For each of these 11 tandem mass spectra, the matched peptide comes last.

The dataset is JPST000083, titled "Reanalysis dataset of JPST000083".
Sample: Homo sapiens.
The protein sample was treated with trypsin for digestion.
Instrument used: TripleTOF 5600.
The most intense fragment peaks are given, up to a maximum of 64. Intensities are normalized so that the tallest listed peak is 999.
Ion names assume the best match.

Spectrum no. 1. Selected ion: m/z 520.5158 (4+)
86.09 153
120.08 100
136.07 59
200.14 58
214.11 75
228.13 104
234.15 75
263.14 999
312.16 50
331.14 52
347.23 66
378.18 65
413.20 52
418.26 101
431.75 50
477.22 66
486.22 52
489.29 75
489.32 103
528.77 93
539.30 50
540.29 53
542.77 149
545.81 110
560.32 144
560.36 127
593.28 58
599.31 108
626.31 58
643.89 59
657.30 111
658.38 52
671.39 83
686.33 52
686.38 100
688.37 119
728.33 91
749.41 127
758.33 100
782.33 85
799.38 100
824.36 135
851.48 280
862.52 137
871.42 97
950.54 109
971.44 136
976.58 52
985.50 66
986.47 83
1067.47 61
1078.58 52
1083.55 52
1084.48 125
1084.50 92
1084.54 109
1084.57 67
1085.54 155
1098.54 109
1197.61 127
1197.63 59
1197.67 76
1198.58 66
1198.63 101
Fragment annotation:
234.15: y2
347.23: y3
418.26: y4
851.48: y8
950.54: y9
1078.58: y11
228.13: b2
728.33: b7
799.38: b8
671.39: y7-NH3
782.33: b8-NH3
200.14: a2
86.09: imm(L/I)
Sequence: NINADEAAAMGAVYQAAALSK, fairly high
Elemental formula: C88H143N25O31S | Precursor mass error: +11.5 ppm | Source protein: Hypoxia up-regulated protein 1 (HYOU1, Q9Y4L1) | Protein's organism: Homo sapiens | Measured neutral mass: 2078.034 Da

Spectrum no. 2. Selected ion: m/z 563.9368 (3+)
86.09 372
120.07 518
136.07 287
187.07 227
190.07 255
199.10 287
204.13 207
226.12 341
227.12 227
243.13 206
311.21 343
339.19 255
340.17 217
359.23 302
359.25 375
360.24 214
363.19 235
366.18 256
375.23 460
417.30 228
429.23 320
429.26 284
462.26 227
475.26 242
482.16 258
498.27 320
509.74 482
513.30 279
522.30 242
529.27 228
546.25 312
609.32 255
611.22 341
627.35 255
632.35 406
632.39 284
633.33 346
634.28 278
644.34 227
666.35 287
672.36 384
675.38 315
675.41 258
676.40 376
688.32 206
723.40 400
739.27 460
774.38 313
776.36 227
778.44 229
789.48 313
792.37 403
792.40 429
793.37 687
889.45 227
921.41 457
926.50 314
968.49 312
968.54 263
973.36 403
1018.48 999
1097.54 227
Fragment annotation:
359.25: y3
632.35: y6
792.37: y7
921.41: y8
1018.48: y9
509.74: y9++
187.07: b2
774.38: y7-H2O
86.09: imm(L/I)
Sequence: ADFPAGIPEC(cam)GTDALR, fairly high
Elemental formula: C72H112N20O25S | Precursor mass error: +3.4 ppm | Source protein: Valine--tRNA ligase (VARS1, P26640) | Protein's organism: Homo sapiens | Measured neutral mass: 1688.789 Da

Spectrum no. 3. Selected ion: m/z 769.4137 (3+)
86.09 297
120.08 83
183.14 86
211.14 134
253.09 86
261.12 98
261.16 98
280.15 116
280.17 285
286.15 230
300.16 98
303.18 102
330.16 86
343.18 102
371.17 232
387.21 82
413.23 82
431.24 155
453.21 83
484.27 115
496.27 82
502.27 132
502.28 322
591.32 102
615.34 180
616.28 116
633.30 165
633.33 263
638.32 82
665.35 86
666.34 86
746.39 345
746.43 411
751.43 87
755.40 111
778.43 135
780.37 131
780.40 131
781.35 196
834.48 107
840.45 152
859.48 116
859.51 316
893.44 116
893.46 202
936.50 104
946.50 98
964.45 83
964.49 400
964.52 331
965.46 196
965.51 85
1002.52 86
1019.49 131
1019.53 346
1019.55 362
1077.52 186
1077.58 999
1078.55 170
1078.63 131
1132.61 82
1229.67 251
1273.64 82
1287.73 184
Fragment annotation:
303.18: y2
431.24: y3
502.27: y4
633.30: y5
746.39: y6
859.48: y7
1019.53: y8
1132.61: y9
1229.67: y10
615.34: y10++
300.16: b3
780.37: b7
893.44: b8
964.49: b9
1077.58: b10
1002.52: b18++
286.15: y2-NH3
413.23: y3-H2O
616.28: y5-NH3
86.09: imm(L/I)
Sequence: DALLDHDLALPLC(cam)LLMAQQR, high
Elemental formula: C100H168N28O30S2 | Precursor mass error: +11.7 ppm | Source protein: THO complex subunit 2 (THOC2, Q8NI27) | Protein's organism: Homo sapiens | Measured neutral mass: 2305.219 Da

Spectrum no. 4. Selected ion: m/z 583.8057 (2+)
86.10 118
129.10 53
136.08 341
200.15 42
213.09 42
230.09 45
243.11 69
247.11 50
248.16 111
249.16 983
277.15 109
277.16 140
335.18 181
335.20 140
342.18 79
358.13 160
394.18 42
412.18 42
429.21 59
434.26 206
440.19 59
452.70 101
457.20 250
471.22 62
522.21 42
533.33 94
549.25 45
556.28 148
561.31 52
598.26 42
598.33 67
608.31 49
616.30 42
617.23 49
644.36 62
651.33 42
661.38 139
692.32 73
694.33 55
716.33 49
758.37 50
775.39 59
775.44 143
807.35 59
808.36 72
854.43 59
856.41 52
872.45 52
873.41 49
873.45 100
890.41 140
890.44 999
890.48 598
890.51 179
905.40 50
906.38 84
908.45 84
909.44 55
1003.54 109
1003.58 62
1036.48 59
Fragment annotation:
248.16: y2
434.26: y4
533.33: y5
661.38: y6
775.44: y7
890.44: y8
1003.54: y9
129.10: y1-H2O
644.36: y6-NH3
872.45: y8-H2O
716.33: b6-NH3
249.16: a2
243.11: internal-NQ
457.20: internal-DNQV
471.22: internal-IDNQ
86.10: imm(L/I)
136.08: imm(Y)
Sequence: YIDNQVVSTK, high
Elemental formula: C51H83N13O18 | Precursor mass error: -0.9 ppm | Source protein: CUE domain-containing protein 2 (CUEDC2, Q9H467) | Protein's organism: Homo sapiens | Measured neutral mass: 1165.597 Da

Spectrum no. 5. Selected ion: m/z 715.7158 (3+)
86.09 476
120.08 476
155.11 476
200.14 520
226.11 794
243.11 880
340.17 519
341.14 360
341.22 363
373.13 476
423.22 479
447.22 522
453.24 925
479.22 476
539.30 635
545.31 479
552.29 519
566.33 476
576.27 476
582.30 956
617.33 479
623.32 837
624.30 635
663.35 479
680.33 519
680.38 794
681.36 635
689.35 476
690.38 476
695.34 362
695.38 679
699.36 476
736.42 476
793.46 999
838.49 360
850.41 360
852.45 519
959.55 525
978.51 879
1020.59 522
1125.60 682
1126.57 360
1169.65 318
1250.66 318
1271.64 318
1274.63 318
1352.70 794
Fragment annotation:
423.22: y3
623.32: y5
978.51: y8
1352.70: y11
453.24: b4
680.38: b6
793.46: b7
1020.59: b9
663.35: b6-NH3
200.14: a2
341.22: internal-NLL
566.33: internal-PQNLL
Sequence: NLPQNLLNIFNQIAEFEK, fairly high
Elemental formula: C98H153N25O29 | Precursor mass error: -0.5 ppm | Source protein: Tetratricopeptide repeat protein 14 (TTC14, Q96N46) | Protein's organism: Homo sapiens | Measured neutral mass: 2144.126 Da

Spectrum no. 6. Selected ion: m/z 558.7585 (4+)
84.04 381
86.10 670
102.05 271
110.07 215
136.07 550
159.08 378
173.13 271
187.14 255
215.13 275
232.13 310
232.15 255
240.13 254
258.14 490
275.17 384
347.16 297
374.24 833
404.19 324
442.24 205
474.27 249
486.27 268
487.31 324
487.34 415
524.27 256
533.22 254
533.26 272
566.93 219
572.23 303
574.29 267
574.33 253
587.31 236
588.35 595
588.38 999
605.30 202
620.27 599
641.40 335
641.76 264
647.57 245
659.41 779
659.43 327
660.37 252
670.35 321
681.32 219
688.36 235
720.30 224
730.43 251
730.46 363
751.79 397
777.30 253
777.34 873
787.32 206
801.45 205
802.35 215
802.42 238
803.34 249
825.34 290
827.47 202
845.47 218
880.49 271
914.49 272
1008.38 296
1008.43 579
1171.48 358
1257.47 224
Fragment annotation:
275.17: y2
374.24: y3
588.38: y5
659.41: y6
730.43: y7
845.47: y8
159.08: b2
347.16: b4
1008.43: b10
1171.48: b11
751.79: b14++
787.32: b15++
258.14: y2-NH3
641.40: y6-H2O
827.47: y8-H2O
914.49: y9-H2O
641.76: b12-H2O++
84.04: imm(E-H2O)
86.10: imm(L/I)
136.07: imm(Y)
Sequence: TGSTSSKEDDYESDAATIVQK, high
Elemental formula: C91H146N24O41 | Precursor mass error: -1.3 ppm | Source protein: E3 ubiquitin-protein ligase UBR4 (UBR4, Q5T4S7) | Protein's organism: Homo sapiens | Measured neutral mass: 2231.005 Da

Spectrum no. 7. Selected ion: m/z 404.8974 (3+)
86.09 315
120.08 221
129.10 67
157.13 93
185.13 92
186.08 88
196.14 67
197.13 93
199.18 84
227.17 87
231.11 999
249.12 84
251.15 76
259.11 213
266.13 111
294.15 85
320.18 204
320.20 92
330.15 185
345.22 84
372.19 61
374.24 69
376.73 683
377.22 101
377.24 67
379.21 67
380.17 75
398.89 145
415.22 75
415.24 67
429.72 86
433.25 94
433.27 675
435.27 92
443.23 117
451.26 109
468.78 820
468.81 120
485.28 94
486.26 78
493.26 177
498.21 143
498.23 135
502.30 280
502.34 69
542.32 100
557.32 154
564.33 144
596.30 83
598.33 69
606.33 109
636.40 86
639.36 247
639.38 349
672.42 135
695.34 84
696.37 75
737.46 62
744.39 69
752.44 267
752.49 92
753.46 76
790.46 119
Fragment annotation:
374.24: y3
502.30: y4
639.36: y5
320.18: y5++
752.44: y6
376.73: y6++
433.27: y7++
468.78: y8++
542.32: y9++
485.28: y4-NH3
259.11: b2-H2O
330.15: b3-H2O
443.23: b4-H2O
249.12: a2
398.89: parent-H2O+++
185.13: internal-AI
380.17: internal-HQN
86.09: imm(L/I)
Sequence: EFAILHQNLK, high
Elemental formula: C56H89N15O15 | Precursor mass error: +3.4 ppm | Source protein: Sorting nexin-27 (SNX27, Q96L92) | Protein's organism: Homo sapiens | Measured neutral mass: 1211.670 Da

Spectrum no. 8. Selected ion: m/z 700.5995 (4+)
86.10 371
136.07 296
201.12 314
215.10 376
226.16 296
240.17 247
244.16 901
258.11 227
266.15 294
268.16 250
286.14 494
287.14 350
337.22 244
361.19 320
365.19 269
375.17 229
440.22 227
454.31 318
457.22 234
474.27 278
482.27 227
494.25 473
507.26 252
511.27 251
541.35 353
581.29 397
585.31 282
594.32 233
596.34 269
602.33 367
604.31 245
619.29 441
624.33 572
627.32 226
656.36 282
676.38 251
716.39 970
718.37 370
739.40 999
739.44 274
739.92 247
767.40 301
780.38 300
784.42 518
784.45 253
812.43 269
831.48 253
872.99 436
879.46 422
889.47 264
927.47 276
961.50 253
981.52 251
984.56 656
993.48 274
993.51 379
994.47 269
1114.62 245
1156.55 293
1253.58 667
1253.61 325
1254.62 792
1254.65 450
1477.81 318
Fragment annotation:
361.19: y3
474.27: y4
602.33: y5
716.39: y6
440.22: y7++
993.48: y8
1156.55: y9
1253.58: y10
927.47: b10
585.31: y5-NH3
1253.61: y23-H2O++
258.11: b3-H2O
812.43: b9-H2O
86.10: imm(L/I)
Sequence: TSSISGPLSPAYTGQVPYNYNQLEGR, fairly high
Elemental formula: C123H187N33O42 | Precursor mass error: +6.3 ppm | Source protein: Isoform 2 of Spectrin beta chain, non-erythrocytic 1 (SPTBN1, Q01082-3) | Protein's organism: Homo sapiens | Measured neutral mass: 2798.369 Da

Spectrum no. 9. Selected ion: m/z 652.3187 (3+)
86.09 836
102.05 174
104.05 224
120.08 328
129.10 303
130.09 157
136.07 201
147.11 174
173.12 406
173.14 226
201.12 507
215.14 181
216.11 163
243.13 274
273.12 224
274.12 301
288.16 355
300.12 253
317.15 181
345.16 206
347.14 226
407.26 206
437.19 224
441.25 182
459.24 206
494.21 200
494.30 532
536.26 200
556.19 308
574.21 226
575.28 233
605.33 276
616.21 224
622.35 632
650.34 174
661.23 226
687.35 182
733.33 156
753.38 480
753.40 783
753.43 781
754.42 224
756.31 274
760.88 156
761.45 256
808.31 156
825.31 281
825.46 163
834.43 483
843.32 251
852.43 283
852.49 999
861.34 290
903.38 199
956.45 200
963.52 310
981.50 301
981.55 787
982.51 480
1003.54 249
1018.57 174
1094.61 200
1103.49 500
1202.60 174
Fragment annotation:
147.11: y1
494.30: y4
622.35: y5
753.40: y6
981.50: y8
1094.61: y9
201.12: b2
288.16: b3
861.34: b9
1103.49: b11
129.10: y1-H2O
130.09: y1-NH3
605.33: y5-NH3
756.31: b8-H2O
843.32: b9-H2O
300.12: internal-SPD
347.14: internal-MQS
494.21: internal-MQSF
86.09: imm(L/I)
120.08: imm(F)
Sequence: SLSPDC(cam)GGSIEVMQSFLK, high
Elemental formula: C83H135N21O29S2 | Precursor mass error: +8.5 ppm | Source protein: WD repeat-containing protein 36 (WDR36, Q8NI36) | Protein's organism: Homo sapiens | Measured neutral mass: 1953.934 Da

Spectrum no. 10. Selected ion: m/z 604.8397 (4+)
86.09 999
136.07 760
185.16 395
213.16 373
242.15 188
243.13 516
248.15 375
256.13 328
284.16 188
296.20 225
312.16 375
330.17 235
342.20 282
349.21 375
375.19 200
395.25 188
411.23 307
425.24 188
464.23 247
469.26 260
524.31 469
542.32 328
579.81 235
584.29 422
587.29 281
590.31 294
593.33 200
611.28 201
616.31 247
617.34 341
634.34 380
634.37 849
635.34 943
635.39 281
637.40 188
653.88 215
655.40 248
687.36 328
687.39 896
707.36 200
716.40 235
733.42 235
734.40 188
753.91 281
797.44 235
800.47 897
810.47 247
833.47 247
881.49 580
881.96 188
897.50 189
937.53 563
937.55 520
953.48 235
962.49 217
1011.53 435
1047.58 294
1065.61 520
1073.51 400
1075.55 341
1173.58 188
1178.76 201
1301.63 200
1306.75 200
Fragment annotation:
687.39: y7
800.47: y8
937.53: y9
469.26: y9++
1306.75: y12
753.91: y14++
797.44: y15++
342.20: b3
542.32: b5
655.40: b6
1047.58: y10-H2O
524.31: b5-H2O
637.40: b6-H2O
256.13: internal-PAS
Sequence: VLELSIPASAEQIQHLAGAIAER, fairly high
Elemental formula: C106H178N30O34 | Precursor mass error: +7.2 ppm | Source protein: Laminin subunit beta-2 (LAMB2, P55268) | Protein's organism: Homo sapiens | Measured neutral mass: 2415.330 Da

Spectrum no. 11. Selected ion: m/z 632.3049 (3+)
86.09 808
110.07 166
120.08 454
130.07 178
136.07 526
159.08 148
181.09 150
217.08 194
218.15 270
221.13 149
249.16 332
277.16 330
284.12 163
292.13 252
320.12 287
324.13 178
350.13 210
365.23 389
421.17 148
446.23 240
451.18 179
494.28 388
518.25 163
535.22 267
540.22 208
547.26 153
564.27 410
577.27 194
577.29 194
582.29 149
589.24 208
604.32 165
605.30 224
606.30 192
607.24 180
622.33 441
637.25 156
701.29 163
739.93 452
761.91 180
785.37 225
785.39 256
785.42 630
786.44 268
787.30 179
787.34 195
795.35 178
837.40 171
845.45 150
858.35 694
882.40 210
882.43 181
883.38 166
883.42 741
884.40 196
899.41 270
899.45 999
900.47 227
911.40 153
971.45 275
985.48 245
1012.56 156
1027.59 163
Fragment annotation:
218.15: y2
365.23: y3
622.33: y5
785.39: y6
277.16: b2
564.27: b5
604.32: y5-H2O
605.30: y5-NH3
882.40: y7-NH3
421.17: internal-YQE
451.18: internal-YADT
535.22: internal-NYQE
Sequence: IYADTFGDINYQEFAK, fairly high
Elemental formula: C88H123N19O28 | Precursor mass error: +7.6 ppm | Source protein: 116 kDa U5 small nuclear ribonucleoprotein component (EFTUD2, Q15029) | Protein's organism: Homo sapiens | Measured neutral mass: 1893.893 Da